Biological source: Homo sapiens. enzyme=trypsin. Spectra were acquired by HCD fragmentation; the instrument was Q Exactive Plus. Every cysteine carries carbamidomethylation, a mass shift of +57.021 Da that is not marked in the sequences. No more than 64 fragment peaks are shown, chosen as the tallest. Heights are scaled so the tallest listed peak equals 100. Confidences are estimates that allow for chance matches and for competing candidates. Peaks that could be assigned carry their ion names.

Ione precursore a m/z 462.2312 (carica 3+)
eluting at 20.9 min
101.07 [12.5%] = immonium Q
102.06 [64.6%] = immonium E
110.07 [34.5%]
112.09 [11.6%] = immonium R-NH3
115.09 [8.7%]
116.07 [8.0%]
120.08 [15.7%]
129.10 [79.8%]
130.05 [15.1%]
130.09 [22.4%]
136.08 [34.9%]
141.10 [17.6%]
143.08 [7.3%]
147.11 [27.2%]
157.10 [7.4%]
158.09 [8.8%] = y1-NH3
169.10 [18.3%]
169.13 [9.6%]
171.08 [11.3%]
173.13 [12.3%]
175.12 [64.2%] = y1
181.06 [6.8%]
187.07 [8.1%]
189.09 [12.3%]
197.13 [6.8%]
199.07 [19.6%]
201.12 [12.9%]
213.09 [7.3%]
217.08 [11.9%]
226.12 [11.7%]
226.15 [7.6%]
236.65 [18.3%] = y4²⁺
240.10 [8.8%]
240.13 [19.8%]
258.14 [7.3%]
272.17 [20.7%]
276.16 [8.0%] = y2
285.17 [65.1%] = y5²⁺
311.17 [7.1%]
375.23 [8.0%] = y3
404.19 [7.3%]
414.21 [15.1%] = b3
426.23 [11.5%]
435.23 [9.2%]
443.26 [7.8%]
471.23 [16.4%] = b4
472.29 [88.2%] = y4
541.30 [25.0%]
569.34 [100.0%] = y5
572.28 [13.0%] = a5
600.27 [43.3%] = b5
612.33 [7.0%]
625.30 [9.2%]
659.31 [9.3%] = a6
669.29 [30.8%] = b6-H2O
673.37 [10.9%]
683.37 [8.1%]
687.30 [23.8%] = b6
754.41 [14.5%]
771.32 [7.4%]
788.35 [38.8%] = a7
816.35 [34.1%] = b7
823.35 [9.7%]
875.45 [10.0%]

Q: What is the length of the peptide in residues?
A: Number of residues: 12.

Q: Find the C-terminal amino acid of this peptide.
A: Arginine, written R.

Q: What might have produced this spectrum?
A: RQEGESEPPVTR (confident)